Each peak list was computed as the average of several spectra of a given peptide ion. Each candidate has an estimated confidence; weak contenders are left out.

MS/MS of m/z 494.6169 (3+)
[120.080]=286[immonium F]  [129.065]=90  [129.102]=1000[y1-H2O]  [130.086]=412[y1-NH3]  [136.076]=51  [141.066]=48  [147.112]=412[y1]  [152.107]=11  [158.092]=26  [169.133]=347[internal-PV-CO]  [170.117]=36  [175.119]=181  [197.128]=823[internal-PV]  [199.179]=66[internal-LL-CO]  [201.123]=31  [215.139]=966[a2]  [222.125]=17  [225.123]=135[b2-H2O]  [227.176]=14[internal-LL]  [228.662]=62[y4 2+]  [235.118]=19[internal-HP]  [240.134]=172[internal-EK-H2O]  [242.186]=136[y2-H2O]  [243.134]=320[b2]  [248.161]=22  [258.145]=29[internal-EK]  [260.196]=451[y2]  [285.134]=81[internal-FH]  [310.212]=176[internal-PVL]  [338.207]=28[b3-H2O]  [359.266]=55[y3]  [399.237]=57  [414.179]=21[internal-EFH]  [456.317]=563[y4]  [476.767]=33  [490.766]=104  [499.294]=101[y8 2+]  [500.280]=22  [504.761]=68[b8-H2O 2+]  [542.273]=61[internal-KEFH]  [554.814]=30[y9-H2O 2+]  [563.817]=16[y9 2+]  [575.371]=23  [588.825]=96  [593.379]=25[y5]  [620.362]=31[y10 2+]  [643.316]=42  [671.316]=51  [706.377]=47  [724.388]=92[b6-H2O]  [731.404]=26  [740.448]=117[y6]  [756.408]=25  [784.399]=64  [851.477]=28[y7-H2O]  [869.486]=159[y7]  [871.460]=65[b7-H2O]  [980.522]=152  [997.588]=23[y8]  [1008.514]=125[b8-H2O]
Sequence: ELLEKEFHPVLK (99%)
Modified residues: none; Molecular formula: C70H112N16O19; Calculated mass: 1480.8290 Da; Intensity explained: 86%

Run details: The origin of the sample is Homo sapiens. Fragmented using HCD.